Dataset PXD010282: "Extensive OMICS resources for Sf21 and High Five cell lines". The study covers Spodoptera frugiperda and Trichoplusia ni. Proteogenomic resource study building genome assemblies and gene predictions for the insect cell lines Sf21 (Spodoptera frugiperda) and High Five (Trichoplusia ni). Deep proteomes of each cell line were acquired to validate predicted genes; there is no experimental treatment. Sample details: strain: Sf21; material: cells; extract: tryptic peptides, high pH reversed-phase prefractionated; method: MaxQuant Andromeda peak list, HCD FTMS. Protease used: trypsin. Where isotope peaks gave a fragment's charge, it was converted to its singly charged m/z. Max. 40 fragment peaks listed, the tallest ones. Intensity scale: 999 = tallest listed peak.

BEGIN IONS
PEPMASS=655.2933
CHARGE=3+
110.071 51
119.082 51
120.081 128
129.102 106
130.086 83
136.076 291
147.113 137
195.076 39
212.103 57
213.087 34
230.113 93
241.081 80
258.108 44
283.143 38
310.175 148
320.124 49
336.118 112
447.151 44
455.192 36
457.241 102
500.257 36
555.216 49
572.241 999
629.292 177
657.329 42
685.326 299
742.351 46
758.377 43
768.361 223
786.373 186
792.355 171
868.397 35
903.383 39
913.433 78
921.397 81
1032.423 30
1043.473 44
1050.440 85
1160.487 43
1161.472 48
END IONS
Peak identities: y1 147.113; y2 310.175; y3 457.241; y5 629.292; y6 792.355; y7 921.397; y8 1050.440; b5 572.241; b6 685.326; b7 786.373; b9 1043.473; y1-H2O 129.102; y1-NH3 130.086; y7-H2O 903.383; y8-H2O 1032.423; y9-H2O 1160.487; y9-NH3 1161.472; b5-NH3 555.216; b7-H2O 768.361; a6 657.329; a7 758.377; internal TQ-H2O 212.103; internal TQ 230.113; internal QE 258.108; internal GDF 320.124; internal YGD 336.118; Imm-F 120.081; Imm-Y 136.076
Assignment: RNADDITQEEYGDFYK
Assignment confidence: 99%
Alternative assignments: none in contention
PTMs: none; Formula: C85H122N22O32; Error: -0.8 ppm; Share of listed intensity explained: 87%; Cleavages seen: 10 of 15; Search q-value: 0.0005; Order not shown by the fragments: R1-D5, G12-D13